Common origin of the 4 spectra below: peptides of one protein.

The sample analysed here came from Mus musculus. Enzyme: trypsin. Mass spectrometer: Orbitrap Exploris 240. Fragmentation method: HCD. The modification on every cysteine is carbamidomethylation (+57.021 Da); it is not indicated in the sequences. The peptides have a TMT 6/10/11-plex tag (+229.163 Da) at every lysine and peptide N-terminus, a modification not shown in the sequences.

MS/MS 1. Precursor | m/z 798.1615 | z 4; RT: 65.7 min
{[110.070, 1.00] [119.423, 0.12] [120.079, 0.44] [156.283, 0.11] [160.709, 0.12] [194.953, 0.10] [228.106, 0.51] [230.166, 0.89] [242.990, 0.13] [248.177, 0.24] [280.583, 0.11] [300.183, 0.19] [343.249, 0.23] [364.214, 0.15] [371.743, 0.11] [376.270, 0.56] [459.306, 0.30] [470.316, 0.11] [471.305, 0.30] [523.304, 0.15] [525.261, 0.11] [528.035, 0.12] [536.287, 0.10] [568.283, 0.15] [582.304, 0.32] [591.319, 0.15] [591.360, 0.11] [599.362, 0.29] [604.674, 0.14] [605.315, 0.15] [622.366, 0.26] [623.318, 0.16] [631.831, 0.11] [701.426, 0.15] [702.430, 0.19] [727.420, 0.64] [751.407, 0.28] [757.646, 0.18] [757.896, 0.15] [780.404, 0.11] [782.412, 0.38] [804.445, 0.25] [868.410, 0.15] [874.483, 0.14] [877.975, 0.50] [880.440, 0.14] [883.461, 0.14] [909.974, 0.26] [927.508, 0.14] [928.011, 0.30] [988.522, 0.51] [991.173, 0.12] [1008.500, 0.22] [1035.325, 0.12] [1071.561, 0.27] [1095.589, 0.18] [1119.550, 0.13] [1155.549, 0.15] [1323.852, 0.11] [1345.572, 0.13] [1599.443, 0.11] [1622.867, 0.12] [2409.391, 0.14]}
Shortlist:
* LQQQFNM[Oxidation]HVFKLEQEEYM[Oxidation]K, probability 0.99
Matched peaks:
mz,ion
110.070,Imm-H
120.079,Imm-F
230.166,whole tag
343.249,b1
376.270,y1
459.306,y2-CH4SO
471.305,b2
523.304,y2
599.362,b3
622.366,y3-CH4SO
727.420,b4
751.407,y4-CH4SO
874.483,b5
877.975,y10-CH4SO 2+
909.974,y10 2+
988.522,b6
1008.500,y6-CH4SO
1071.561,b7-CH4SO

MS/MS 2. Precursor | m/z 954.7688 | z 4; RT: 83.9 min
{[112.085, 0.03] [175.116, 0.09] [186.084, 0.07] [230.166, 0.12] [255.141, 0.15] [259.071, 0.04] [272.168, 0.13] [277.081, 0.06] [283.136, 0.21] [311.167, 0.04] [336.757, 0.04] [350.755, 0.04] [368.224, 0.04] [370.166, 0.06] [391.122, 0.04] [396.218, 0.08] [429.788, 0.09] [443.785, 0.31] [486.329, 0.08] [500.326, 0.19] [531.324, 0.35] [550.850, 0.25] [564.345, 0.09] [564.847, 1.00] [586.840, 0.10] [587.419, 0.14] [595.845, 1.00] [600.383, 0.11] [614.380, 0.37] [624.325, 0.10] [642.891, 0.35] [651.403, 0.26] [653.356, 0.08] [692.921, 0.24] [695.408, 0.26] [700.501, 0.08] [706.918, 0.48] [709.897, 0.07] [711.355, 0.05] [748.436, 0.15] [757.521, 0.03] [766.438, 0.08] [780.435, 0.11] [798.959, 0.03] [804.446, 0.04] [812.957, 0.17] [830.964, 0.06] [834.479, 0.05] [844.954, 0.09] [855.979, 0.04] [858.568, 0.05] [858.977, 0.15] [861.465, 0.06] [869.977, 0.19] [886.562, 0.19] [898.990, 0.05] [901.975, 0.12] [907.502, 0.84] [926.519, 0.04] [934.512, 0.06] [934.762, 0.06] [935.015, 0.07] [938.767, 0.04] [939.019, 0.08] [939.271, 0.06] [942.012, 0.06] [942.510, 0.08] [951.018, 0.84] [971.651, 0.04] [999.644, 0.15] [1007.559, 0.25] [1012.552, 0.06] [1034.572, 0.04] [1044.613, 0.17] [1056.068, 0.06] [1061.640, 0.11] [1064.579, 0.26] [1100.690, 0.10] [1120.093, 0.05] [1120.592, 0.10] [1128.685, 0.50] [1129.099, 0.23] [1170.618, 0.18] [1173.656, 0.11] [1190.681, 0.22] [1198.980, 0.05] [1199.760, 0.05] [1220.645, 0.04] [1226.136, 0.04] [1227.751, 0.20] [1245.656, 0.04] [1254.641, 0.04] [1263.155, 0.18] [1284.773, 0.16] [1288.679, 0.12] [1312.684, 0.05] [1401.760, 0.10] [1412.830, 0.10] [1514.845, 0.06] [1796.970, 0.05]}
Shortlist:
* KIGELEVGQM[Oxidation]ENISPGQIIDEPIRPVNIPR, probability 0.99
Matched peaks:
mz,ion
112.085,Imm-R-NH3
175.116,y1
186.084,GQ internal
230.166,whole tag
255.141,y2-NH3
259.071,M[Oxidation]E-H2O internal
272.168,y2
277.081,M[Oxidation]E internal
283.136,PGQ internal
311.167,PVN internal
350.755,b2 2+
368.224,y3-NH3
370.166,SPGQ internal
391.122,M[Oxidation]EN internal
396.218,PGQI internal
443.785,b4 2+
500.326,b5 2+
531.324,y9 2+
564.847,b6 2+
586.840,y10-H2O 2+
587.419,b1
595.845,y10 2+
614.380,b7 2+
624.325,PGQIID internal
642.891,b8 2+
653.356,y11 2+
695.408,y6
700.501,b2
706.918,b9 2+
709.897,y12 2+
757.521,b3
766.438,y13 2+
780.435,b10 2+
834.479,y7-NH3
844.954,b11 2+
858.568,a4
858.977,y15 2+
886.562,b4
898.990,y16-NH3 2+
901.975,b12 2+
907.502,y16 2+
938.767,parent-CH4SO 4+
939.019,parent-CH4SO 4+ isotope
939.271,parent-CH4SO 4+ 2nd isotope
942.012,y17-H2O 2+
942.510,y17-NH3 2+
951.018,y17 2+
971.651,a5
999.644,b5
1007.559,y18 2+
1044.613,y9-NH3
1056.068,y19-NH3 2+
1061.640,y9
1064.579,y19 2+
1100.690,a6
1120.093,y20-H2O 2+
1120.592,y20-NH3 2+
1128.685,b6
1129.099,y20 2+
1173.656,y10-NH3
1190.681,y10
1199.760,a7
1227.751,b7
1284.773,b8
1288.679,y11-NH3
1401.760,y12-NH3
1412.830,b9
1514.845,y13-NH3
1796.970,y16-NH3

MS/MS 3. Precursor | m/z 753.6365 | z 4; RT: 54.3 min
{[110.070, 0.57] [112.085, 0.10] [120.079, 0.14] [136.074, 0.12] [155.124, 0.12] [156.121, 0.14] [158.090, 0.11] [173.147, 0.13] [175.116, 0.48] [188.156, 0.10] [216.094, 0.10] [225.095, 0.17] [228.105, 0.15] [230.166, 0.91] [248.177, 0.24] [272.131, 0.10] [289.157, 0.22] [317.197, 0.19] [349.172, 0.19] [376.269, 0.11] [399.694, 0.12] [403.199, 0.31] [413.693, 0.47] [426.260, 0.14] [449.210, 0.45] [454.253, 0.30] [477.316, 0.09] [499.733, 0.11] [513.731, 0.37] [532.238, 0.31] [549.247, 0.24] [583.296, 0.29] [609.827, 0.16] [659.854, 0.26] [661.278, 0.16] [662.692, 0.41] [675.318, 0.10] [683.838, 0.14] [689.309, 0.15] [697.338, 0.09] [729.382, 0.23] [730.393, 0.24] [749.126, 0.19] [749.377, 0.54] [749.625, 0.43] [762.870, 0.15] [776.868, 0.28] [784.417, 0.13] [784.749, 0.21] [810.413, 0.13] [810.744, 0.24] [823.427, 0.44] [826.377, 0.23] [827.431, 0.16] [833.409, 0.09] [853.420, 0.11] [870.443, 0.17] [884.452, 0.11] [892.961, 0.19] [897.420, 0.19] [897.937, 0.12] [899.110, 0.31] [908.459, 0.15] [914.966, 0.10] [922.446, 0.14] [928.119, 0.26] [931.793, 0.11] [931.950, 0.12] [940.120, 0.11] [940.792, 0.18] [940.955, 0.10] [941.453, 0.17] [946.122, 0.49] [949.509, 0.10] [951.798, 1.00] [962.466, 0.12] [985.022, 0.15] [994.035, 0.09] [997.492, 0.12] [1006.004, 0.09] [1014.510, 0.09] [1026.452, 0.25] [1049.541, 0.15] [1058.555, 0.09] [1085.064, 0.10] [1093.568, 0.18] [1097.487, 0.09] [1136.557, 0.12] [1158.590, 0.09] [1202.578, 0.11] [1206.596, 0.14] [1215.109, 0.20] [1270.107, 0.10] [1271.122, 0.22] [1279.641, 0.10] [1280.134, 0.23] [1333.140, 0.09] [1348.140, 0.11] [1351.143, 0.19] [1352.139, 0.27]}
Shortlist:
* SHENEAEALRGEIQSLKEENNR, probability 0.99
Matched peaks:
mz,ion
110.070,Imm-H
112.085,Imm-R-NH3
158.090,y1-NH3
175.116,y1
216.094,QS internal
230.166,whole tag
272.131,y2-NH3
289.157,y2
317.197,b1
349.172,b4 2+
403.199,y3
413.693,b5 2+
426.260,a2
449.210,b6 2+
454.253,b2
513.731,b7 2+
532.238,y4
549.247,b8 2+
583.296,b3
609.827,y8 2+
661.278,y5
662.692,y15 3+
683.838,b10 2+
697.338,b4
729.382,y17 3+
730.393,y10 2+
749.126,parent-H2O 4+
749.377,parent-NH3 4+
749.625,parent-NH3 4+ isotope
776.868,b12 2+
784.417,b17 3+
784.749,b17 3+ isotope
810.413,y19 3+
810.744,y19 3+ isotope
823.427,y12 2+
826.377,b5
827.431,b18 3+
833.409,b13 2+
853.420,y20 3+
870.443,b19 3+
892.961,y13-NH3 2+
897.420,b6
899.110,y21 3+
908.459,b20 3+
931.950,b15-H2O 2+
940.955,b15 2+
941.453,b15 2+ isotope
949.509,y14-NH3 2+
985.022,y15-NH3 2+
997.492,b16 2+
1026.452,b7
1049.541,y16-NH3 2+
1085.064,y17-NH3 2+
1093.568,y17 2+
1097.487,b8
1206.596,y19-NH3 2+
1215.109,y19 2+
1271.122,y20-NH3 2+
1279.641,y20 2+
1280.134,y20 2+ isotope

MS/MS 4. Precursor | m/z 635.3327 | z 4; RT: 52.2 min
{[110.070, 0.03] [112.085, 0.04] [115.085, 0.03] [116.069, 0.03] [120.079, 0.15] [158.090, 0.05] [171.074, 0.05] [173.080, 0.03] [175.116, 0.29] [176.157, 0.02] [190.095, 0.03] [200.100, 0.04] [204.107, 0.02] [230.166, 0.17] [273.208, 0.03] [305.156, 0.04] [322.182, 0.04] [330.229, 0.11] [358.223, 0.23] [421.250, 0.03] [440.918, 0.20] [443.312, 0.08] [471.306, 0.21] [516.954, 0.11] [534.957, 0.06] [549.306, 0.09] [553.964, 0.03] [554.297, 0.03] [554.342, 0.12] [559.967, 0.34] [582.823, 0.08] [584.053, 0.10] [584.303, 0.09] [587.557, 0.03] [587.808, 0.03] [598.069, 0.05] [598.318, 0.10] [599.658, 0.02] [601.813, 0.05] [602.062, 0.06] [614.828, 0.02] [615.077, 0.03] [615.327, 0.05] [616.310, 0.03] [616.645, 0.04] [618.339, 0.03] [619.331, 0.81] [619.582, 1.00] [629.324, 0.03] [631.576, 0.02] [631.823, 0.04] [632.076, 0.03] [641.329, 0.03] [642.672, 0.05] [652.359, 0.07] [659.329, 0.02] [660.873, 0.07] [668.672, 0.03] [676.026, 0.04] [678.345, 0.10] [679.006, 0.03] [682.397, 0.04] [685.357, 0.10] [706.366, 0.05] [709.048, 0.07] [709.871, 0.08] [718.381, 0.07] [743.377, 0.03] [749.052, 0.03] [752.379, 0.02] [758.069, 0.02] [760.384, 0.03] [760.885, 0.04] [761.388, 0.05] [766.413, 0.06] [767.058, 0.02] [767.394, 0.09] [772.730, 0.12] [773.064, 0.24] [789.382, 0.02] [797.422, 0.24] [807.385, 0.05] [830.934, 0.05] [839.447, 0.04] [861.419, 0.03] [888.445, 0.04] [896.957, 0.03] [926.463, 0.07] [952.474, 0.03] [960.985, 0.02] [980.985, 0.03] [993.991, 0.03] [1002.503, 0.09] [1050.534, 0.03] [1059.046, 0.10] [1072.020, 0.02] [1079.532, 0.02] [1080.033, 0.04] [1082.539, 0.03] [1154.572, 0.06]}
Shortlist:
* QLM[Oxidation]QDELDRKEEQVFR, probability 0.99
Matched peaks:
mz,ion
112.085,Imm-R-NH3
120.079,Imm-F
158.090,y1-NH3
175.116,y1
230.166,whole tag
305.156,y2-NH3
322.182,y2
330.229,a1
358.223,b1
421.250,y3
440.918,y8 3+
443.312,a2
471.306,b2
516.954,y10 3+
549.306,y4
554.342,b3-CH4SO
559.967,y11 3+
582.823,y7 2+
618.339,b3
619.331,parent-CH4SO 4+
619.582,parent-CH4SO 4+ isotope
652.359,y8-NH3 2+
660.873,y8 2+
678.345,y5
682.397,b4-CH4SO
709.871,y9-NH3 2+
718.381,y9 2+
766.413,y10-NH3 2+
789.382,y6-H2O
797.422,b5-CH4SO
807.385,y6
830.934,y11-NH3 2+
839.447,y11 2+
861.419,b5
888.445,y12-NH3 2+
896.957,y12 2+
926.463,b6-CH4SO
952.474,y13-NH3 2+
960.985,y13 2+
1050.534,b13-H2O 2+
1082.539,y15-NH3 2+
1154.572,b8-CH4SO

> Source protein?
Unconventional myosin-Va (Myo5a, Q99104).